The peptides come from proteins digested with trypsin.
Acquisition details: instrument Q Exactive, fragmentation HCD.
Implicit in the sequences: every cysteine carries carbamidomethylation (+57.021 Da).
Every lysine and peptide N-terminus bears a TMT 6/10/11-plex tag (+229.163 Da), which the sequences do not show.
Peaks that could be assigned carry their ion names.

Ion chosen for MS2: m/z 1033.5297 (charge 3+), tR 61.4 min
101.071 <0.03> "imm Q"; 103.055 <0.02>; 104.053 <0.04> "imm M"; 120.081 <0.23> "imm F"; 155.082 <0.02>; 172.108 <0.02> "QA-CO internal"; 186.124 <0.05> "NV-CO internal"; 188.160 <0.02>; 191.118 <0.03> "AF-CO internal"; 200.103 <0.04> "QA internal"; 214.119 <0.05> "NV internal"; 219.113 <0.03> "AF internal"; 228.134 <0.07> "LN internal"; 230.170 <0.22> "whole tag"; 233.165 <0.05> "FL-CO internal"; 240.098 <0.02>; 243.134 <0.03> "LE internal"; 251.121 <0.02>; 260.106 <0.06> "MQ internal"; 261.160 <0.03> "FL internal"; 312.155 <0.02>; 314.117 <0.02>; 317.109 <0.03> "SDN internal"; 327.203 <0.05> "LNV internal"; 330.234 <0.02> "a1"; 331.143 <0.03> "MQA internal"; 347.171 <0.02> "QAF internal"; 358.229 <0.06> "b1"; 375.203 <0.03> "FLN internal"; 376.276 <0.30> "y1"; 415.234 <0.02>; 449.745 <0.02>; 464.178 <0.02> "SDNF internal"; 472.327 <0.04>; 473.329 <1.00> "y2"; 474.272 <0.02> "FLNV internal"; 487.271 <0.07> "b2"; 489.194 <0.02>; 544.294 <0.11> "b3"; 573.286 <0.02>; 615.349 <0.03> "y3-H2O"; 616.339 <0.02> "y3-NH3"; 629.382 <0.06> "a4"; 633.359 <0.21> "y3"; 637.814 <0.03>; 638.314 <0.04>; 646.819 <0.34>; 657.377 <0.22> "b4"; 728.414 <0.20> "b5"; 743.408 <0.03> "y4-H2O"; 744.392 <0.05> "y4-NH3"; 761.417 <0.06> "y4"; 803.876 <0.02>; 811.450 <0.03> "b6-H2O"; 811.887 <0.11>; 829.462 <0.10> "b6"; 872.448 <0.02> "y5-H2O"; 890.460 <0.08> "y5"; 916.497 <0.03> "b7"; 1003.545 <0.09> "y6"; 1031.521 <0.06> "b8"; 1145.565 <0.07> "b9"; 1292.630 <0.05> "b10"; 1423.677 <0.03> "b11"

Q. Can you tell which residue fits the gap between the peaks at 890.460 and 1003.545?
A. Gap: 113.085 | Match: leucine or isoleucine (L/I) | Residue mass: 113.084

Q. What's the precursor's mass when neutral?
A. From (m/z − 1.00728) × 3 we get 3097.567 Da.

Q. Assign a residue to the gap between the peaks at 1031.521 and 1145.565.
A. The step is 114.044; asparagine (N) has residue mass 114.043 and matches it.

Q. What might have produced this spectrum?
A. QEGIATSDNFMQAFLNVLEQCPK
Match probability: 99%

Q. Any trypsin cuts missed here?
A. No, none.